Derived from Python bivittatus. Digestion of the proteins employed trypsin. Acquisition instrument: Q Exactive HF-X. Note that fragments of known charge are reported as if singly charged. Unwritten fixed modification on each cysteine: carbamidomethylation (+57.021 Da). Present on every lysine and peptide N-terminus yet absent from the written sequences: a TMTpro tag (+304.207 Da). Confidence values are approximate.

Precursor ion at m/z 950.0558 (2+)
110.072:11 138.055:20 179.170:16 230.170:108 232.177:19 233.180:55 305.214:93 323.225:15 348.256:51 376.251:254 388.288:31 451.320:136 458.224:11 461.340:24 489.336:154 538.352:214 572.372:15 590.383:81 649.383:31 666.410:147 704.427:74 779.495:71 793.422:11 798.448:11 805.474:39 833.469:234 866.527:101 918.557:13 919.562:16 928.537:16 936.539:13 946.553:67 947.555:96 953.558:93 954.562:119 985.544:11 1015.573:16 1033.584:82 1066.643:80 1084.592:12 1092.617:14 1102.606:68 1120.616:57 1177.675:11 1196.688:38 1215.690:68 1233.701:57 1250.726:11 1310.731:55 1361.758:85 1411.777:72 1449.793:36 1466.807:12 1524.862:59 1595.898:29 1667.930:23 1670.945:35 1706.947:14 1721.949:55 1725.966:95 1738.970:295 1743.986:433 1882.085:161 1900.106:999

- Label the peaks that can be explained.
  cleaved tag = 305.214 | a1 = 348.256 | b1 = 376.251 | y1 = 451.320 | internal-LTNE = 458.224 | a2 = 461.340 | b2 = 489.336 | y2 = 538.352 | b3-H2O = 572.372 | b3 = 590.383 | y3-NH3 = 649.383 | y3 = 666.410 | b4 = 704.427 | y4 = 779.495 | a5 = 805.474 | b5 = 833.469 | y5 = 866.527 | a6 = 918.557 | b6-H2O = 928.537 | y6-NH3 = 936.539 | b6 = 946.553 | y6 = 953.558 | b7-H2O = 1015.573 | b7 = 1033.584 | y7 = 1066.643 | a8 = 1092.617 | b8-H2O = 1102.606 | b8 = 1120.616 | y8-H2O = 1177.675 | b9-H2O = 1215.690 | b9 = 1233.701 | b10 = 1361.758

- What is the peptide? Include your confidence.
  ALTNEISSLQSK
Probability correct: 0.99
Other possibilities: none in contention

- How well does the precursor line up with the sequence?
  The error is 0.0 ppm relative to the theoretical m/z of 950.0558.

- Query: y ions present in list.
  y1, y2, y3, y4, y5, y6 and y7.